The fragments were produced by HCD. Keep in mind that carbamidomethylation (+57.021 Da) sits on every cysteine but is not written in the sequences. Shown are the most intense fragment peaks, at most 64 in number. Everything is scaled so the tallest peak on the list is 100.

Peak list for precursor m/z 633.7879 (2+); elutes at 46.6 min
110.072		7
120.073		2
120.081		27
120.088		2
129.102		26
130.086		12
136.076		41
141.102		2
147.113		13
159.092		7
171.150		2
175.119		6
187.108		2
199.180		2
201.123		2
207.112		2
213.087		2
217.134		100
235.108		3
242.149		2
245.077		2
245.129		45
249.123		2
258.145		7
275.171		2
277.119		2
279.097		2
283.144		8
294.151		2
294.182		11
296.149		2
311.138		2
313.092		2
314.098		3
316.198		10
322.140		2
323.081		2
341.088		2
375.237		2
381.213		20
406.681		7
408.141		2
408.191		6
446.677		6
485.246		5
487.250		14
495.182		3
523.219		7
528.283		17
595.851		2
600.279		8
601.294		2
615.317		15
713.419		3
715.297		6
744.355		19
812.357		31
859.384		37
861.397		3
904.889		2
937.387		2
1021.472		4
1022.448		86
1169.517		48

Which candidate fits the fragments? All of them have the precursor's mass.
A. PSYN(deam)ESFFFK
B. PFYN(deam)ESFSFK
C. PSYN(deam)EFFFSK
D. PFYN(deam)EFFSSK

Candidate B.

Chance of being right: 0.99
Assignments: 120.081 -> imm. F, 129.102 -> y1-18, 130.086 -> y1-17, 136.076 -> imm. Y, 147.113 -> y1, 207.112 -> internal SF-28, 217.134 -> a2, 235.108 -> internal SF, 245.077 -> internal N(deam)E, 245.129 -> b2, 279.097 -> internal YN(deam), 283.144 -> internal FY-28, 294.182 -> y2, 311.138 -> internal FY, 322.140 -> internal SFS, 381.213 -> y3, 408.141 -> internal YN(deam)E, 408.191 -> b3, 523.219 -> b4, 528.283 -> y4, 615.317 -> y5, 744.355 -> y6, 859.384 -> y7, 1022.448 -> y8, 1169.517 -> y9